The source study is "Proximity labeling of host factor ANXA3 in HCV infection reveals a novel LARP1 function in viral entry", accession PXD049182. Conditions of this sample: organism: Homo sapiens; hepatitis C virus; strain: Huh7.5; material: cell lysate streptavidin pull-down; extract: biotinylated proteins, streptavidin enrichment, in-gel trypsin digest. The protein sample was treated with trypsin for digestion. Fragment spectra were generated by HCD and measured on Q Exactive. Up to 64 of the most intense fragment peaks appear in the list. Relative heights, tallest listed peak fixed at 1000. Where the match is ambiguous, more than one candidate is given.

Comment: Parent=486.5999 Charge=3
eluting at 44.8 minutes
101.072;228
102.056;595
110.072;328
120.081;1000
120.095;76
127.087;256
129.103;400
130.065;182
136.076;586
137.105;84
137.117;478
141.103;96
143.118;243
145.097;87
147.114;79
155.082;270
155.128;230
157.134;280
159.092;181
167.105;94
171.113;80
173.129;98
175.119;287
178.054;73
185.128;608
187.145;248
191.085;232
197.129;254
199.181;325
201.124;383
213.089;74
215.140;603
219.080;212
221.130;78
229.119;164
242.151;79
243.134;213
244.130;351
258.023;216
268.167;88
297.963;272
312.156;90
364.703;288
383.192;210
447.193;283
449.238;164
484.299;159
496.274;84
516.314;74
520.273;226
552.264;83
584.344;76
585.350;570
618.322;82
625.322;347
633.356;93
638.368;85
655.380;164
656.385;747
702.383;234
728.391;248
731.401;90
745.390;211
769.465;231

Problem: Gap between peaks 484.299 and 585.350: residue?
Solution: Spacing 101.051 -> threonine (T), residue mass 101.048.

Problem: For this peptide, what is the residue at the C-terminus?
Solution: That is lysine (K).

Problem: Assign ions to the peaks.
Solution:
ion	m/z
imm E	102.056
imm Y	136.076
y(1)-H2O	137.117
b(2)-CH4SO	155.082
y(1)	155.128
a(2)	191.085
b(2)	219.080
b(3)-CH4SO	268.167
b(4)-CH4SO	383.192
b(4)	447.193
internal IATY	449.238
y(3)	484.299
b(5)-CH4SO	496.274
y(4)	585.350
b(6)-CH4SO	625.322
y(5)-H2O	638.368
y(5)	656.385
y(6)	769.465

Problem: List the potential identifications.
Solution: M[+15.9949]ALDIEIATYR[+10.0083]K[+8.0142] (prob. 0.99)

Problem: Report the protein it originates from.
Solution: Vimentin (VIM, P08670, Homo sapiens), residues 391 to 402; it is shared, with other genes numbering 1.

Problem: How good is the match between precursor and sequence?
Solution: Calculated m/z: 486.5978; error: +4.4 ppm.

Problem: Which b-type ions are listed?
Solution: b2 and b4.